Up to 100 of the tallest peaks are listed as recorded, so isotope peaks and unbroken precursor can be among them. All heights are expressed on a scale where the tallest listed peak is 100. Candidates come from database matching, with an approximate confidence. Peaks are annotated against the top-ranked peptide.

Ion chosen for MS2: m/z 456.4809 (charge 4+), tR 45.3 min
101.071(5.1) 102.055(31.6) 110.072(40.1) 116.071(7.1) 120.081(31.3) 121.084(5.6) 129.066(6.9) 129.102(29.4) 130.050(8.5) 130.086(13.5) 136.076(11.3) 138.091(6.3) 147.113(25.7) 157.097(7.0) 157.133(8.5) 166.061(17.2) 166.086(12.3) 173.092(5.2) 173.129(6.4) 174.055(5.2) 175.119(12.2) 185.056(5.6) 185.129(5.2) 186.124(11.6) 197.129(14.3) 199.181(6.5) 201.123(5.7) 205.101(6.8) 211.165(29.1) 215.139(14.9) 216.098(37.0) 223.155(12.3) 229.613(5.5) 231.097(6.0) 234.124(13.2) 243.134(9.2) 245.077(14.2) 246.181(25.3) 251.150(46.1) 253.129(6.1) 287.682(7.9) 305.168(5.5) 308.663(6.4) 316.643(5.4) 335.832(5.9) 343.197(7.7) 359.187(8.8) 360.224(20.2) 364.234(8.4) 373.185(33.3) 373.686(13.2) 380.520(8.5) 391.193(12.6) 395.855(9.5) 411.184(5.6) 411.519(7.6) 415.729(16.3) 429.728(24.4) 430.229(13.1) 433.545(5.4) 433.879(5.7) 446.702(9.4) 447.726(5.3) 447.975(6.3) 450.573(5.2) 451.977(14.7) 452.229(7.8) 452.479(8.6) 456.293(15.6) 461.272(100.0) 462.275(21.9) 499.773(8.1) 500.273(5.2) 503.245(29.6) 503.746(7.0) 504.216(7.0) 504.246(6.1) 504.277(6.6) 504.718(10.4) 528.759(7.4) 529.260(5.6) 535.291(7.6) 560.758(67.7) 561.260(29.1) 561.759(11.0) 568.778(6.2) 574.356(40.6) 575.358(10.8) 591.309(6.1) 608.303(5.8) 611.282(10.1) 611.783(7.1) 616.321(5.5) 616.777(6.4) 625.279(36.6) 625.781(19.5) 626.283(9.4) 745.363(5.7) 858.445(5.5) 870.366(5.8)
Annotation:
102.06: Imm-E
110.07: Imm-H
129.10: y1-18
130.09: y1-17
147.11: y1
197.13: int. LT-18
215.14: int. LT
216.10: int. TN
223.16: a2
243.13: int. EL
245.08: int. DE
246.18: y2
251.15: b2
287.68: y5^2
308.66: b5^2
335.83: b8^3
343.20: y3-17
360.22: y3
364.23: b3
373.19: b6^2
373.69: b6^2 M+1
429.73: b7^2
430.23: b7^2 M+1
451.98: p-18^4
452.23: p-17^4
452.48: p-17^4 M+1
461.27: y4
462.28: y4 M+1
503.25: b8^2
503.75: b8^2 M+1
504.25: b8^2 M+2
560.76: b9^2
561.26: b9^2 M+1
561.76: b9^2 M+2
574.36: y5
575.36: y5 M+1
608.30: p^3
616.32: b5
625.28: b10^2
625.78: b10^2 M+1
626.28: b10^2 M+2
745.36: b6
858.45: b7
Plausible peptides: {"LHIDHELM(ox)DELTNVK": "almost certain, 99%"}
Molecular formula: C78H127N21O27S | Calculated monoisotopic mass: 1821.8931 Da | Matched intensity: 65% | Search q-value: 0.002 | Neutral mass: 1821.894 Da

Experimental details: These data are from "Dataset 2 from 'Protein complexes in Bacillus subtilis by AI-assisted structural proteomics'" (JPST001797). Sample species: Bacillus subtilis subsp. subtilis str. 168. Experimental condition: strain: 168; material: cell debris (insoluble fraction); treatment: in-cell crosslinking with DSSO; fraction: SCX 14. Peptides were produced with trypsin as the protease. Instrument used: Q Exactive HF.